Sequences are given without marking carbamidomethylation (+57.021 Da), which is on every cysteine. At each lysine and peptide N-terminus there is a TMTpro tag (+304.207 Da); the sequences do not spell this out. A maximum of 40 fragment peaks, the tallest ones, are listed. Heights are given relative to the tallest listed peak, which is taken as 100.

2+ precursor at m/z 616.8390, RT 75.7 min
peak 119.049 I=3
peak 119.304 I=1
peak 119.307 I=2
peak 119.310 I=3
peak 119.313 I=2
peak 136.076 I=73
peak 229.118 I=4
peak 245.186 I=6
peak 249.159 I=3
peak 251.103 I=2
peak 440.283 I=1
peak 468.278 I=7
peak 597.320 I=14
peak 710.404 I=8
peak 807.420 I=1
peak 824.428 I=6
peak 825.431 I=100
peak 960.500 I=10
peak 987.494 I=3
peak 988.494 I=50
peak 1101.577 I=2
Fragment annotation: immonium Y (136.076), LD internal (229.118), y2 (245.186), a1 (440.283), b1 (468.278), b2 (597.320), b3 (710.404), b4-H2O (807.420), b4 (825.431), a5 (960.500), b5 (988.494), b6 (1101.577)
Likeliest peptide: YELDYIL
ID confidence: high
Error: -2.1 ppm; Protein: Splicing factor 3B subunit 1 (Sf3b1, G5E866); Organism: Mus musculus; Measured neutral mass: 1231.663 Da; Stretches of unproven order: none

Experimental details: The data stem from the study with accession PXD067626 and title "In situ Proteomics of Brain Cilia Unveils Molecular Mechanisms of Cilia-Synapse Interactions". The biological source of the sample is Mus musculus. Conditions of this sample: extract: streptavidin-enriched biotinylated proteins. The sample was digested using trypsin. The fragments were produced by HCD.